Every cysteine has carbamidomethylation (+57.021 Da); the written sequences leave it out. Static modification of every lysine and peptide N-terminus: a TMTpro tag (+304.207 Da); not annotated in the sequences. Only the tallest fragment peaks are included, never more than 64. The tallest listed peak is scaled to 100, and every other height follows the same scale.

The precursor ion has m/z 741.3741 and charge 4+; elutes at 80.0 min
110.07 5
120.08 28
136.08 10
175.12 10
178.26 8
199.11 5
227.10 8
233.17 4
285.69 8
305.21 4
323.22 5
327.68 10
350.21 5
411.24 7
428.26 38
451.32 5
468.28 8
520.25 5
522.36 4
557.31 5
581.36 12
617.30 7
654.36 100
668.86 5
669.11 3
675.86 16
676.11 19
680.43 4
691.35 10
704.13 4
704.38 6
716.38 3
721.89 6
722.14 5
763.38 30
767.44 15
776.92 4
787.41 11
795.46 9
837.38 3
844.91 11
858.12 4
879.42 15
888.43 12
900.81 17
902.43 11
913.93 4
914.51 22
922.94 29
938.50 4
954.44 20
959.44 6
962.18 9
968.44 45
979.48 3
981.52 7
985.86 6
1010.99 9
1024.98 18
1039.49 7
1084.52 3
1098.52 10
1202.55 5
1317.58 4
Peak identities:
y1: 175.12
y4: 428.26
y5: 557.31
y6: 654.36
y6^2: 327.68
y7: 767.44
y8: 914.51
b1: 468.28
b2: 581.36
b3: 680.43
b4: 795.46
b6: 981.52
b11^2: 763.38
b12^2: 844.91
b13^2: 888.43
b14^2: 968.44
b15^2: 1024.98
b16^2: 1098.52
y4-17: 411.24
b13-18^2: 879.42
b14-18^2: 959.44
int(PE-28): 199.11
int(PE): 227.10
Imm-F: 120.08
Imm-Y: 136.08
intact tag: 305.21
Sequence: YIVDADDRSGEYSCIFLPEPVGR, 99%
Calculated monoisotopic mass: 2961.4503 Da; Matched intensity: 61%; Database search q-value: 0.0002; From protein: Basigin (Bsg, P18572); Organism: Mus musculus; Stretches of unproven order: A5-D6, D7-E11, P20-G22

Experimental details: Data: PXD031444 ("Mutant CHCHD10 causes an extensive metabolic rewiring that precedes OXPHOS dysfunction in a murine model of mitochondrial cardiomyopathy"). Source species: Mus musculus. Sample conditions: material: heart. The sample was digested using trypsin. Spectra from Orbitrap Fusion Lumos, fragmentation method HCD.